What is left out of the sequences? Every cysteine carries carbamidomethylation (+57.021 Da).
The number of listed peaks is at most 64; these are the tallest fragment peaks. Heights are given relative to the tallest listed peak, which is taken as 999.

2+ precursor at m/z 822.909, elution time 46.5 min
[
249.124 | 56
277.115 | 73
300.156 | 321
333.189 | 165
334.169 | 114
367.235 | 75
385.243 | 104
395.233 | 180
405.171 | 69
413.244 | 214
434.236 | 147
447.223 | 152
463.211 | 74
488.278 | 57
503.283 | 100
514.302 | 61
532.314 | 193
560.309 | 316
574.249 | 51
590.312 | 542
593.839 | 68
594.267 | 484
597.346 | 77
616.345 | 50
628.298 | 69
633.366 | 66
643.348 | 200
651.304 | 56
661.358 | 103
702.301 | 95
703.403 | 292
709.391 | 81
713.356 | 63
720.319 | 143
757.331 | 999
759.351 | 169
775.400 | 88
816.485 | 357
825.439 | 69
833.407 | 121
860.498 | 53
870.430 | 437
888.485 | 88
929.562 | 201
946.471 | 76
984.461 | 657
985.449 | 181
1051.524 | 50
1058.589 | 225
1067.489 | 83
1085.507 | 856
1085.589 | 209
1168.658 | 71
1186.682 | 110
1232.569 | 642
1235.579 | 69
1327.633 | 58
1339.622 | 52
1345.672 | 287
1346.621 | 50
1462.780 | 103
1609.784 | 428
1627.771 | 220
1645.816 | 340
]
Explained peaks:
int(FT) 249.124
b(3) 300.156
y(3) 333.189
a(4) 385.243
b(4)-H2O 395.233
b(4) 413.244
y(4) 434.236
a(5) 532.314
b(5) 560.309
y(5) 594.267
a(6) 633.366
b(6)-H2O 643.348
b(6) 661.358
y(6) 757.331
b(7) 775.400
b(8) 888.485
y(8) 984.461
y(9)-H2O 1067.489
y(9) 1085.507
y(10) 1232.569
y(11) 1345.672
Matches:
1) EGLLFTNLYCTGTR: 99%
Mods: only the fixed ones; Elemental formula: C72H113N19O23S; Bonds covered: 9 of 13; Measured neutral mass: 1643.803 Da; Order not shown by the fragments: E1-L3, G12-R14

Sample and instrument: Taxon: Flavobacterium johnsoniae. Protease used: trypsin. MS used: timsTOF Pro.